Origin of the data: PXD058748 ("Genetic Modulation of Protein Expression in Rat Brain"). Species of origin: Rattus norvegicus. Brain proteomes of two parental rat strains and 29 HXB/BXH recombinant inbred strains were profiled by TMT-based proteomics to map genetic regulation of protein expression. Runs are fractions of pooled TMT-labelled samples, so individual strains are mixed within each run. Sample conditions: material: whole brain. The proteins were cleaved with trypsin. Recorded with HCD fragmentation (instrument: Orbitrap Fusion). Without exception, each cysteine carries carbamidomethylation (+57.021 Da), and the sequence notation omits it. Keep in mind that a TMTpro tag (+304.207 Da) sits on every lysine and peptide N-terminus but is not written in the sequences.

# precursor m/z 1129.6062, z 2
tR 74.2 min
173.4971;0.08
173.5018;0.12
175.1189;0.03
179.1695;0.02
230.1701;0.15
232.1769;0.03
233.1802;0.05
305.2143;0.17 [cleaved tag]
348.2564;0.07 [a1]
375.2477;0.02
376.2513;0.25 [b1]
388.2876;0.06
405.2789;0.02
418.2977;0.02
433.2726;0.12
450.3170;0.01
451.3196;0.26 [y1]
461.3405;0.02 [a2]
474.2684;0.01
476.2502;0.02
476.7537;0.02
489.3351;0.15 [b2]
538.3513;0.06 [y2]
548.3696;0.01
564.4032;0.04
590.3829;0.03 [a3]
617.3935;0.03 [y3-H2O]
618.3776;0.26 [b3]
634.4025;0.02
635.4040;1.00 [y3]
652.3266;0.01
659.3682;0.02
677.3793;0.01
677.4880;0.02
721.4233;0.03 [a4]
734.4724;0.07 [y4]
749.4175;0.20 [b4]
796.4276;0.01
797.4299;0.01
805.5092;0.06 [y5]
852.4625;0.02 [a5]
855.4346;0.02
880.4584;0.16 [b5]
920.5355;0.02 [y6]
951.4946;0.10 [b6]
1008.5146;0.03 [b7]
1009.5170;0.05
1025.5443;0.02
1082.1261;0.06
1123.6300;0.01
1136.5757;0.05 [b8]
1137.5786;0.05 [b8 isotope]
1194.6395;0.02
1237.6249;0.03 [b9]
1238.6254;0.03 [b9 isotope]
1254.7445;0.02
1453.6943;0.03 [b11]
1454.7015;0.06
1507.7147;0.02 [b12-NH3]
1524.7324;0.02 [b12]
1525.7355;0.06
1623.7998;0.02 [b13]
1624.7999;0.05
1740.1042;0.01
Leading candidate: ALEMMAGQTTDAVPSK 99%
Modified residues: only the fixed ones
Chemical formula: C84[13C]14H166N20[15N]4O31S2
Precursor error: +1.6 ppm
Cleavages seen: 15 of 15
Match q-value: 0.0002
Protein match: Microtubule-associated protein 4 (Map4, Q5M7W5)
Measured neutral mass: 2257.198 Da
Order not shown by the fragments: none